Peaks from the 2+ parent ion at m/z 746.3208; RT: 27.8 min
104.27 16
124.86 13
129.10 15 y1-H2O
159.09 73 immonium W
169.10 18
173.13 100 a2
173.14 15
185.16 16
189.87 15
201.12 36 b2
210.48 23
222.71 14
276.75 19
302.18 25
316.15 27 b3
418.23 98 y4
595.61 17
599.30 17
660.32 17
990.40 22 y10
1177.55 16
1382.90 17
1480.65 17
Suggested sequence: SLDWGGNDNDPSSK
Confidence: 90%
PTMs: none
Elemental formula: C61H90N18O26
Error: -0.2 ppm
Intensity explained: 57%
Backbone bonds with an ion: 4 of 13
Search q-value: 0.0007
Protein's organism: Phaeodactylum tricornutum

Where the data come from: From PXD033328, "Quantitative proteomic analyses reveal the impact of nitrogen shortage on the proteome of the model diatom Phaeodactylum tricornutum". Taxonomy: Phaeodactylum tricornutum. Conditions of this sample: strain: Pt1 CCMP2561; material: cells; time: 7 days. Protease: trypsin. Setup: Q Exactive HF, HCD.